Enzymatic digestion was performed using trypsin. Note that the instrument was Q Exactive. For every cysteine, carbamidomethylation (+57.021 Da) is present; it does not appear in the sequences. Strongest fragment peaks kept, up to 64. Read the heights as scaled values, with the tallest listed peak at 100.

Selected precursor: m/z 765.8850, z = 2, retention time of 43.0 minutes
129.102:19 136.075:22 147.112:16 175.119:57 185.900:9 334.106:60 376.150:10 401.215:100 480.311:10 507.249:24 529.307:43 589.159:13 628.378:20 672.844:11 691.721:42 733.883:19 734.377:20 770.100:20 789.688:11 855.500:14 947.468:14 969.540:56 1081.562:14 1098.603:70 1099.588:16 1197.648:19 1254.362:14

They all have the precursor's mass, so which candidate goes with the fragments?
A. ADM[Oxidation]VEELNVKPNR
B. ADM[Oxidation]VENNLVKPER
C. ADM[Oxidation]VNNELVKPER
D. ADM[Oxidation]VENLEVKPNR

Candidate B.

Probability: 99%
Peak identities: 175.119 y(1) | 334.106 b(3) | 376.150 internal M[Oxidation]VE | 401.215 y(3) | 529.307 y(4) | 628.378 y(5) | 672.844 y(11)^2 | 733.883 prec-CH4SO^2 | 855.500 y(7) | 969.540 y(8) | 1081.562 y(9)-NH3 | 1098.603 y(9) | 1197.648 y(10)